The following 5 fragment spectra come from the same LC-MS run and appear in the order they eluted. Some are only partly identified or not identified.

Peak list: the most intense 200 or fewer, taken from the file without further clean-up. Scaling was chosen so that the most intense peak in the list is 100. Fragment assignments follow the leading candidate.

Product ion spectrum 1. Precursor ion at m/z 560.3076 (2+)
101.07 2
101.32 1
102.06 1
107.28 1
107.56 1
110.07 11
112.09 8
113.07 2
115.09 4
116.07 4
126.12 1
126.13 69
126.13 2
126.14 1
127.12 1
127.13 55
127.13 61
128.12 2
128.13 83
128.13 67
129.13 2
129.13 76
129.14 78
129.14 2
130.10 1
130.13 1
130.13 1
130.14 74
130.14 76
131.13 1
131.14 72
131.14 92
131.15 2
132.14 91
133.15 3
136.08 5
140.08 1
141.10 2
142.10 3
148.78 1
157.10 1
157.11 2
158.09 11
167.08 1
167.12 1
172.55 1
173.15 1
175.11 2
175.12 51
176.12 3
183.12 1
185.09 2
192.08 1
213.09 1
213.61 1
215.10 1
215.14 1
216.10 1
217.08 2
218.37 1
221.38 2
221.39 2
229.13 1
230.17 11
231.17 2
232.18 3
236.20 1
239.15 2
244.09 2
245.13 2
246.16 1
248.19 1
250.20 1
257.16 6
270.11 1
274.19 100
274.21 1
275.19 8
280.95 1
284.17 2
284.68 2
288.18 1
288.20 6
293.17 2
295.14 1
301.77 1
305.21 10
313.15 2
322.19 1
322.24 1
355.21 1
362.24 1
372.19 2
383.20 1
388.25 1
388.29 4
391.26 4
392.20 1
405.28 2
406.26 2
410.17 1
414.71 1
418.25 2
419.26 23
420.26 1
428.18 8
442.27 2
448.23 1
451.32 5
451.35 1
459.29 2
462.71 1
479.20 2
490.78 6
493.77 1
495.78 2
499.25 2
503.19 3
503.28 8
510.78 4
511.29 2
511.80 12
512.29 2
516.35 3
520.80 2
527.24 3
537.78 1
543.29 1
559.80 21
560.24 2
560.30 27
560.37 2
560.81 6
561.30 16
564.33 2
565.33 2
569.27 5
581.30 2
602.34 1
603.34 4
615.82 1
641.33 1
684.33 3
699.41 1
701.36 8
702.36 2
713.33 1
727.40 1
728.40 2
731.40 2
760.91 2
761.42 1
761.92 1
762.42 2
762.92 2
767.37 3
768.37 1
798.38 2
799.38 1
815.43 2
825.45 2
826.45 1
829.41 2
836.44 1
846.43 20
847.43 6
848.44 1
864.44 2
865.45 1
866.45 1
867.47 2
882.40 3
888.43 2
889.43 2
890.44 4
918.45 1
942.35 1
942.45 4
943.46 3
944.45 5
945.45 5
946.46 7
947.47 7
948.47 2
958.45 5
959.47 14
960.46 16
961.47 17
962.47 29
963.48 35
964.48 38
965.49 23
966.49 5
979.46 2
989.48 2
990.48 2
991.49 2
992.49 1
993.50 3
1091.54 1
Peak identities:
m/z 175.12: y1
m/z 274.19: y2
m/z 701.36: y6
m/z 419.26: b1
m/z 603.34: b3
m/z 731.40: b4
m/z 846.43: b5
m/z 157.11: y1-H2O
m/z 158.09: y1-NH3
m/z 257.16: y2-NH3
m/z 372.19: y3-NH3
m/z 684.33: y6-NH3
m/z 391.26: a1
m/z 560.30: precursor^2
m/z 295.14: internal PSQ-H2O
m/z 313.15: internal PSQ
m/z 428.18: internal PSQD
m/z 527.24: internal PSQDV
m/z 101.07: imm(Q)
m/z 112.09: imm(R-NH3)
m/z 305.21: tag ion
m/z 126.12: reporter
m/z 126.13: reporter
m/z 126.13: reporter
m/z 126.14: reporter
m/z 127.12: reporter
m/z 127.13: reporter
m/z 127.13: reporter
m/z 128.12: reporter
m/z 128.13: reporter
m/z 128.13: reporter
m/z 129.13: reporter
m/z 129.13: reporter
m/z 129.14: reporter
m/z 129.14: reporter
m/z 130.13: reporter
m/z 130.13: reporter
m/z 130.14: reporter
m/z 130.14: reporter
m/z 131.13: reporter
m/z 131.14: reporter
m/z 131.14: reporter
m/z 131.15: reporter
m/z 132.14: reporter
m/z 133.15: reporter
m/z 176.12: y1 M+1
m/z 275.19: y2 M+1
m/z 420.26: b1 M+1
m/z 560.81: precursor^2 M+1
m/z 702.36: y6 M+1
m/z 847.43: b5 M+1
Likeliest peptide: (tmtpro)-NPSQDVR
Conf.: 40%

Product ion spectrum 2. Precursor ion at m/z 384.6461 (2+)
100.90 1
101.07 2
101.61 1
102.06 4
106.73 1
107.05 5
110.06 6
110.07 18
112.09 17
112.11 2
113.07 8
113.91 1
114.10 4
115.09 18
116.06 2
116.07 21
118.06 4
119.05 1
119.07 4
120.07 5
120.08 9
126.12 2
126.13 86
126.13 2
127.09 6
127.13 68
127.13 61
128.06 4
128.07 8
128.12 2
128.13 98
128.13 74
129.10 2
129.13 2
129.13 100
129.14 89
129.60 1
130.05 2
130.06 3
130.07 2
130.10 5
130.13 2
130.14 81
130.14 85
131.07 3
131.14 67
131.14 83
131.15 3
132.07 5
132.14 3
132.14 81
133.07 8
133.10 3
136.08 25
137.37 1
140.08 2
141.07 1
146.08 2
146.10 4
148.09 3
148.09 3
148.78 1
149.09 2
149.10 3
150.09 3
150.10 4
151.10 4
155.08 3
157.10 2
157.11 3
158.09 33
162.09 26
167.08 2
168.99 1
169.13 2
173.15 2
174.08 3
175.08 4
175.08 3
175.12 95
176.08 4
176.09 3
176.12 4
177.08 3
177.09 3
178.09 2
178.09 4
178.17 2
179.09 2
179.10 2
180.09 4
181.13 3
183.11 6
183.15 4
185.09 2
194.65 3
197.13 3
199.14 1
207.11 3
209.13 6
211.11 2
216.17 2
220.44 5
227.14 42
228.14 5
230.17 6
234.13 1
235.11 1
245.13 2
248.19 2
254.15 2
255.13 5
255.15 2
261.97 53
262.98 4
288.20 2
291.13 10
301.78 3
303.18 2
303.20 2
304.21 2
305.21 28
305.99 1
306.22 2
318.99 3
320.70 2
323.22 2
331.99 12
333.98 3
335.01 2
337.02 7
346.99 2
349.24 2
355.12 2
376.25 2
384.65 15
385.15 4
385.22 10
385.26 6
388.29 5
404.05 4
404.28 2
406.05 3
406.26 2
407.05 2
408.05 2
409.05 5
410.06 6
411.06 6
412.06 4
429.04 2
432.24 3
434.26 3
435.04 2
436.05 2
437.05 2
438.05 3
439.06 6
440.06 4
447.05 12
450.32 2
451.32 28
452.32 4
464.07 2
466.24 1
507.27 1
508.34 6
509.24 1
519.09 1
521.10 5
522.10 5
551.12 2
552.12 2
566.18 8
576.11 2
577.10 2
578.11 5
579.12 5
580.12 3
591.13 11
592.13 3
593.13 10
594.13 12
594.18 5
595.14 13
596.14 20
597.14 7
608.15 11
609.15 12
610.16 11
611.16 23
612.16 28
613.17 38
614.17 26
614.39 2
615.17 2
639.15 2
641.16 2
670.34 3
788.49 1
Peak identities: nothing assigned
Likeliest peptide: not identified

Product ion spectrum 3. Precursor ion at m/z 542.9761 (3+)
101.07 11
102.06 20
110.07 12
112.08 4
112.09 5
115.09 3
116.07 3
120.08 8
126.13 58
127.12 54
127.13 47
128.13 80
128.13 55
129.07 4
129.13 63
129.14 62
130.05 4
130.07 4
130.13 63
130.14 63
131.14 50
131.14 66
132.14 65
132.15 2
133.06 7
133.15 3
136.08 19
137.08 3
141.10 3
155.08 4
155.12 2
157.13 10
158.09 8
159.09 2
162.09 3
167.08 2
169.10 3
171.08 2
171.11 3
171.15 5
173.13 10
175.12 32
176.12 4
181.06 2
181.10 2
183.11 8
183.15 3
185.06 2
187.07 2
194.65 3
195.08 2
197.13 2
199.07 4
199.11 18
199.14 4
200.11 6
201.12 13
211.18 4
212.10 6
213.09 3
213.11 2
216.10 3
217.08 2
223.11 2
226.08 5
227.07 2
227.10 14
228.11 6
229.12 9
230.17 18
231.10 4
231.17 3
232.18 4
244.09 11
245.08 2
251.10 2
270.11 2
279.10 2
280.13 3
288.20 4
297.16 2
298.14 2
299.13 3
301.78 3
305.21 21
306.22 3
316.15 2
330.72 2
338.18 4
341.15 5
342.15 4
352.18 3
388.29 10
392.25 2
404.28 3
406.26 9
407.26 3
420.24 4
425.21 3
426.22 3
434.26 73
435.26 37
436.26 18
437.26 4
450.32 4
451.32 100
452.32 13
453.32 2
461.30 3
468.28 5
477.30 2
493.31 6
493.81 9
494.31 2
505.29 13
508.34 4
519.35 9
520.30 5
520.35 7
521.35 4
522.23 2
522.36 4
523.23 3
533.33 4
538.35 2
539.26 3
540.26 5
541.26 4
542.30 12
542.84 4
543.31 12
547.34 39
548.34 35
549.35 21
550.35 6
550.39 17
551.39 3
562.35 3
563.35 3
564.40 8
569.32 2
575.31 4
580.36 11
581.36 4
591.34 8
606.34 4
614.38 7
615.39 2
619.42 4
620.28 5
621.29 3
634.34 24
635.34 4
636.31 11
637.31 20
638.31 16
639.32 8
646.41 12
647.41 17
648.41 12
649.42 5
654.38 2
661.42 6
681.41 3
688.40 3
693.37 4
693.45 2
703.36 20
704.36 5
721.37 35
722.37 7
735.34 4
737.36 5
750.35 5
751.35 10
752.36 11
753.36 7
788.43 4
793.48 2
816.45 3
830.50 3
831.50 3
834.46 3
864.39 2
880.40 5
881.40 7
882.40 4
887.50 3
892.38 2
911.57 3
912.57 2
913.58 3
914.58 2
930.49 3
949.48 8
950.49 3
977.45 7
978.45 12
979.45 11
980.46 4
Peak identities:
m/z 451.32: y1
m/z 550.39: y2
m/z 793.48: y4
m/z 434.26: b1
m/z 505.29: b2
m/z 634.34: b3
m/z 721.37: b4
m/z 834.46: b5
m/z 949.48: b6
m/z 661.42: y3-NH3
m/z 703.36: b4-H2O
m/z 816.45: b5-H2O
m/z 406.26: a1
m/z 477.30: a2
m/z 606.34: a3
m/z 693.37: a4
m/z 298.14: internal SLD-H2O
m/z 316.15: internal SLD
m/z 101.07: imm(Q)
m/z 102.06: imm(E)
m/z 305.21: tag ion
m/z 126.13: reporter
m/z 127.12: reporter
m/z 127.13: reporter
m/z 128.13: reporter
m/z 128.13: reporter
m/z 129.13: reporter
m/z 129.14: reporter
m/z 130.13: reporter
m/z 130.14: reporter
m/z 131.14: reporter
m/z 131.14: reporter
m/z 132.14: reporter
m/z 132.15: reporter
m/z 133.15: reporter
m/z 306.22: tag ion M+1
m/z 407.26: a1 M+1
m/z 435.26: b1 M+1
m/z 436.26: b1 M+2
m/z 437.26: b1 M+3
m/z 452.32: y1 M+1
m/z 453.32: y1 M+2
m/z 551.39: y2 M+1
m/z 635.34: b3 M+1
m/z 704.36: b4-H2O M+1
m/z 722.37: b4 M+1
Likeliest peptide: (tmtpro)-EAESLDQVK(tmtpro)
Conf.: 95%

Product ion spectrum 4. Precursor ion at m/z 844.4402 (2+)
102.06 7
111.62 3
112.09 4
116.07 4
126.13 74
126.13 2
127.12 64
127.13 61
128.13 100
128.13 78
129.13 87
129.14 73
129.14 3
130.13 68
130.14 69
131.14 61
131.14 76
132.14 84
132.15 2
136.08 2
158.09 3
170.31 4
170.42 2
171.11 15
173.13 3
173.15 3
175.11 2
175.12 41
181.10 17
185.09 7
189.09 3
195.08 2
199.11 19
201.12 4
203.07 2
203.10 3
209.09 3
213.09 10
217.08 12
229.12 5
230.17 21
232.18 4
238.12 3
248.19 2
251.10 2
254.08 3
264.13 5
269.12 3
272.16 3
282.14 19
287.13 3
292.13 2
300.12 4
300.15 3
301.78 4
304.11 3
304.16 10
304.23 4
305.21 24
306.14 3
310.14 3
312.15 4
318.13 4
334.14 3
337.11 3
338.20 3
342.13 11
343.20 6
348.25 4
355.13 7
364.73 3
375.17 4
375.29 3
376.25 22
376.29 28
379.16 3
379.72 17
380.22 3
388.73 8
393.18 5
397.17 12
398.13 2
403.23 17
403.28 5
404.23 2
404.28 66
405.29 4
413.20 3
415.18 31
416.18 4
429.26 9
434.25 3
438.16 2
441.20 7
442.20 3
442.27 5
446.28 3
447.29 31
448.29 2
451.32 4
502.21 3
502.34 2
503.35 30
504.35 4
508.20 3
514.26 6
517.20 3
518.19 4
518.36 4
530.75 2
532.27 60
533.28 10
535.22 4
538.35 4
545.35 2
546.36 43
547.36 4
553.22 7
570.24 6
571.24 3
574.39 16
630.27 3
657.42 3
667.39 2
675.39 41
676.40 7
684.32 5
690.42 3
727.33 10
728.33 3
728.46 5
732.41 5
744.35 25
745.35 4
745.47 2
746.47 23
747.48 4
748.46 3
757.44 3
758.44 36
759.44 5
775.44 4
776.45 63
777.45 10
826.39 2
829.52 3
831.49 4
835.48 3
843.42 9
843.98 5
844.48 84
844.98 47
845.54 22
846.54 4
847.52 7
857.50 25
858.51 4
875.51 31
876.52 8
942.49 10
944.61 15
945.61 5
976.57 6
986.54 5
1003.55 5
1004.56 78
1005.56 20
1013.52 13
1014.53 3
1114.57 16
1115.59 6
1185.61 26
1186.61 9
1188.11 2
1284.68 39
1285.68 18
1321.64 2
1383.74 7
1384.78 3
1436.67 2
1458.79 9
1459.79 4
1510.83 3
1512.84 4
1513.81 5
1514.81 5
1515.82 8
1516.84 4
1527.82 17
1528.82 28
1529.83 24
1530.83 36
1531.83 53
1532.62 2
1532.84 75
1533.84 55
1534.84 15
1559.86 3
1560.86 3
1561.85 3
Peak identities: nothing assigned
Likeliest peptide: none found
Several fragments fit a peptide of similar m/z: (tmtpro)-VVATAVVPDEVER, charge 2, m/z 844.48; its peaks: y1 175.12, y2 304.16, y3 403.23, b2 503.35, y4 532.27, b3 574.39, y6 744.35, b5 746.47, y7 843.42, b6 845.54, y8 942.49, b7 944.61, y9 1013.52, y10 1114.57, y11 1185.61, y12 1284.68

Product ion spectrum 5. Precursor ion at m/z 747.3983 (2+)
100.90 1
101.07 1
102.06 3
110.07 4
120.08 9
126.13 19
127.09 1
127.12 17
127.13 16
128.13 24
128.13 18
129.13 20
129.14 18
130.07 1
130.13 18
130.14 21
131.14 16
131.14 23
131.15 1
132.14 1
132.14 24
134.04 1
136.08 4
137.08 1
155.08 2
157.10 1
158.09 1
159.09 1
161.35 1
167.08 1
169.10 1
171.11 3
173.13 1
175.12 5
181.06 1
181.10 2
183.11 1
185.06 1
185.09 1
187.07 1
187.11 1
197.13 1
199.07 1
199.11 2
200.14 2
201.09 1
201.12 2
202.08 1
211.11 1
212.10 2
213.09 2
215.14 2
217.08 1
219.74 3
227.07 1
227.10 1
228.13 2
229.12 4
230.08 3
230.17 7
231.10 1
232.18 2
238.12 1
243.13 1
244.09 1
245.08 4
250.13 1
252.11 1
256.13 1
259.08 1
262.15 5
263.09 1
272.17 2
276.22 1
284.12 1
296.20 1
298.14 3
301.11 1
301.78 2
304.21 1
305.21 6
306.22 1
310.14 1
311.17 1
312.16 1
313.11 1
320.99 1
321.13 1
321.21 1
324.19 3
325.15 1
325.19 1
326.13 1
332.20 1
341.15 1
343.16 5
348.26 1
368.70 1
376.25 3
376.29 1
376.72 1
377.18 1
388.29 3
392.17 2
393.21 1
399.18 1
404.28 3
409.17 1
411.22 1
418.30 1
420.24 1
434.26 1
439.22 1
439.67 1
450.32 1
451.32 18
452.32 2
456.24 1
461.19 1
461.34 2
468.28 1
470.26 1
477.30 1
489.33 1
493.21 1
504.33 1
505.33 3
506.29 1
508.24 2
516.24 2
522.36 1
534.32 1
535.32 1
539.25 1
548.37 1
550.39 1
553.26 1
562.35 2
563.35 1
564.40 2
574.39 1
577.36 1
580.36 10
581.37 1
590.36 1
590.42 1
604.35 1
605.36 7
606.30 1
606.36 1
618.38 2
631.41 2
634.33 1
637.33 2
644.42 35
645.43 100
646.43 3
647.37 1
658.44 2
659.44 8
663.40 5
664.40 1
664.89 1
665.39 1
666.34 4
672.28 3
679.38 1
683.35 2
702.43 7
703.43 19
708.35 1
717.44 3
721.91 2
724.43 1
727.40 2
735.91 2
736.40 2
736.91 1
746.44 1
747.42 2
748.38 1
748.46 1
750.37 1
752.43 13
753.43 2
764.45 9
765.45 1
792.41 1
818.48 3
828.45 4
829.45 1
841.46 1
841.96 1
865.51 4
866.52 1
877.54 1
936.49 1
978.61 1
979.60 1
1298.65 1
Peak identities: nothing assigned
Likeliest peptide: unidentified

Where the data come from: The sample originates from Arabidopsis thaliana. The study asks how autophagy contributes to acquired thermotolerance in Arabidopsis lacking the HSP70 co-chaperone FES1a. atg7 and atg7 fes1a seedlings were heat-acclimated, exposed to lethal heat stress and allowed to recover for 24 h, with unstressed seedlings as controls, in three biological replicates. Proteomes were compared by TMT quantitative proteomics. Nine-day-old seedlings were lysed in SDT buffer, digested with trypsin by FASP, and 100 µg peptides per sample were TMT-labelled. The pooled peptides were fractionated and analysed by LC-MS/MS on a Q Exactive HF. Sample details: material: seedlings; medium: MS solid medium. For digestion, trypsin was used. Acquisition details: instrument Q Exactive HF, fragmentation HCD.